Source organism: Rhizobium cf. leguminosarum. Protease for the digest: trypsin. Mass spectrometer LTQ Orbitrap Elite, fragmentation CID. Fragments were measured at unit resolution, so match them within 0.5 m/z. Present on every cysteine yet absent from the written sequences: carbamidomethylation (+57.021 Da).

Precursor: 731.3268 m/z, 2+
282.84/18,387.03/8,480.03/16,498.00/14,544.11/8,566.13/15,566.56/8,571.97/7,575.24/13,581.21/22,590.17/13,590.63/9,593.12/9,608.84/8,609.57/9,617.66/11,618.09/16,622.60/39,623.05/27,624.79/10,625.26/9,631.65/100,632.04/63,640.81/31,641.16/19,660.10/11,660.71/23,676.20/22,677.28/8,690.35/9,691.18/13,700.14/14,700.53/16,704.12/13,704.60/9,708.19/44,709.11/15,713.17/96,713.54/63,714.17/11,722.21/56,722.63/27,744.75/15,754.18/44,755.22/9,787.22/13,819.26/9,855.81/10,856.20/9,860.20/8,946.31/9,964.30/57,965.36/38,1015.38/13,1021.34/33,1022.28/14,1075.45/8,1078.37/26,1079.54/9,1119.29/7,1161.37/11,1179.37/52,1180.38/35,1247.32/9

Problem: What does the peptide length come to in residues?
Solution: Peptide length = 14 residues.

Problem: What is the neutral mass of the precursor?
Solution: Multiplying (m/z − 1.00728) by 2 gives a neutral mass of 1460.639 Da.

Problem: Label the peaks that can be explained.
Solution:
ion	m/z
b9	964.30
prec-H2O(2+)	722.21
b12	1179.37
b7	754.18
y7	708.19
b9 iso1	965.36
b12 iso1	1180.38
b10	1021.34
b13(2+)	640.81
b11	1078.37
y7 iso1	709.11
y5	498.00
b10 iso1	1022.28
b12(2+)	590.17
b12-H2O	1161.37
y12	1247.32
b7 iso1	755.22
b11 iso1	1079.54
y6-H2O	593.12
b9-H2O	946.31
y10	1075.45
b4	387.03

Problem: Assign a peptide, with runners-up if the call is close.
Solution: ITGDHDDPLGGTTY
Reliability: secure, 99%

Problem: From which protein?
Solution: Outer membrane protein assembly factor BamA (bamA, A0A7Y2R3Z4, Rhizobium laguerreae), residues 669 to 682 (not unique: other genes encoding it, 1).

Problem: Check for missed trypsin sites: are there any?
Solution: None present.

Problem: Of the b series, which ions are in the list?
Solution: b4, b7, b9, b10, b11, b12 and b13.

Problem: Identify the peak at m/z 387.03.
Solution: m/z 387.03 corresponds to b4, i.e. the first 4 residues (ITGD), charge 1+.